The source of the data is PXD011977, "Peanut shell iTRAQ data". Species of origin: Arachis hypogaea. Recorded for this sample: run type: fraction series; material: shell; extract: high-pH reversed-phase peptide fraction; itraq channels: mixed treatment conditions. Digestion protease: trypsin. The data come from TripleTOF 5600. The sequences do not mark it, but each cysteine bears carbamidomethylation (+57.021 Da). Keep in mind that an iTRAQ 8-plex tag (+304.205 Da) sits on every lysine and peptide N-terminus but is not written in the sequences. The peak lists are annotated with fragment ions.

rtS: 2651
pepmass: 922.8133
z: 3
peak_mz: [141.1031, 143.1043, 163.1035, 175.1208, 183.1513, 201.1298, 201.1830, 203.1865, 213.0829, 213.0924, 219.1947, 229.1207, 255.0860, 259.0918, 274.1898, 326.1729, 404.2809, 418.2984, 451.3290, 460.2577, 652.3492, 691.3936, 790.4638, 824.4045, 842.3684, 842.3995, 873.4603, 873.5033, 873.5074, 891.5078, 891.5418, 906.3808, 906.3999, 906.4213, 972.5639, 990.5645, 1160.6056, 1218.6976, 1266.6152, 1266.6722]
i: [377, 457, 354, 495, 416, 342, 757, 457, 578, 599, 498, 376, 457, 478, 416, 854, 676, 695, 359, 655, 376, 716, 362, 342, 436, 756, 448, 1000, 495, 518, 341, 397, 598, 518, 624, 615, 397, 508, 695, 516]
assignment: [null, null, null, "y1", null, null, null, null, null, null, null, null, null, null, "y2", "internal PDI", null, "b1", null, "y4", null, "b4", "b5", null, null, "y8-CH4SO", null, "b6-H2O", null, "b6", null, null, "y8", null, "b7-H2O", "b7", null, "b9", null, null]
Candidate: IGSEVTVVEFAPDIVPSM[Oxidation]DGEVR
Est. probability: 90%
Theoretical neutral mass: 2765.4100 Da | Mass error: +2.9 ppm | Share of listed intensity explained: 42% | Residues whose order the peaks leave open: G2-E4, V8-E9, F10-V15, P16-D19, G20-E21